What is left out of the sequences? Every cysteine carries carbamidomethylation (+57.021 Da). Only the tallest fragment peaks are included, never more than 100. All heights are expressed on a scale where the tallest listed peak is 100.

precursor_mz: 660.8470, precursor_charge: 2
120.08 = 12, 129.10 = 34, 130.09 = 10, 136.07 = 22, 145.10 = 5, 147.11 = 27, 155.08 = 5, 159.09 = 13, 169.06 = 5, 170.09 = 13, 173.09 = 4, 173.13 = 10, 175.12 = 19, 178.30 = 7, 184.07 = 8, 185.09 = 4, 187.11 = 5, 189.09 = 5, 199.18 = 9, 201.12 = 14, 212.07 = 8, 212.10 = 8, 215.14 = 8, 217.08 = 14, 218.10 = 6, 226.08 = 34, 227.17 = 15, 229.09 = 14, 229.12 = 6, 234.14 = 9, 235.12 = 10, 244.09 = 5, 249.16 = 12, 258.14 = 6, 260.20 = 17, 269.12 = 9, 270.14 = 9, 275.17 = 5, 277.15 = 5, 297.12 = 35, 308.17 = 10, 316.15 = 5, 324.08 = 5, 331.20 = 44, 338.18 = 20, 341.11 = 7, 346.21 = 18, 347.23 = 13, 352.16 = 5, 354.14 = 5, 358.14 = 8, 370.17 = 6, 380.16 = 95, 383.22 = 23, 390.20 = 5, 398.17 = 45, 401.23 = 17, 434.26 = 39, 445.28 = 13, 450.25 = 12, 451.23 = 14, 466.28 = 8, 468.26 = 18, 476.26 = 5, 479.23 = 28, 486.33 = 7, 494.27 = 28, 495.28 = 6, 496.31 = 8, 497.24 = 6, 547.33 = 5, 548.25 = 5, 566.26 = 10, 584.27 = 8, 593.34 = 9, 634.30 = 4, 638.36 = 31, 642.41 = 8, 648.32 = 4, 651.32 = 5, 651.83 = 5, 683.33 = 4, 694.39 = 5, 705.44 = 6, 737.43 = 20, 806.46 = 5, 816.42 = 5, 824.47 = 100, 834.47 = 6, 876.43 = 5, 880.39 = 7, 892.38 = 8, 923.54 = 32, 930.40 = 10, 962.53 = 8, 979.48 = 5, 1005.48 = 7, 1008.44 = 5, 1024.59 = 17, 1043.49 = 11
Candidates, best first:
1. AN[Ammonia-loss]GATVSVGIHPSK, leaning
Measured neutral mass: 1319.679 Da
Matched peaks: 129.10 is y1-H2O; 130.09 is y1-NH3; 145.10 is internal AT-CO; 147.11 is y1; 155.08 is internal AT-H2O; 169.06 is b2; 173.09 is internal AT; 173.13 is internal TV-CO; 185.09 is internal PS; 187.11 is internal VS; 201.12 is internal TV; 226.08 is b3; 234.14 is y2; 235.12 is internal HP; 269.12 is a4; 297.12 is b4; 308.17 is internal GIH; 331.20 is y3; 370.17 is a5; 380.16 is b5-H2O; 398.17 is b5; 450.25 is y4-H2O; 451.23 is y4-NH3; 468.26 is y4; 479.23 is b6-H2O; 497.24 is b6; 566.26 is b7-H2O; 584.27 is b7; 638.36 is y6; 651.83 is precursor-H2O++; 683.33 is b8; 737.43 is y7; 806.46 is y8-H2O; 824.47 is y8; 923.54 is y9; 1024.59 is y10

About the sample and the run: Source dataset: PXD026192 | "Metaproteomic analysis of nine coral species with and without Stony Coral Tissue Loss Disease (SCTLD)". Sample details: organism: Dichocoenia stokesii; material: coral nubbin (tissue with skeleton). The proteins underwent trypsin digestion. MS/MS acquired on Orbitrap Fusion Lumos.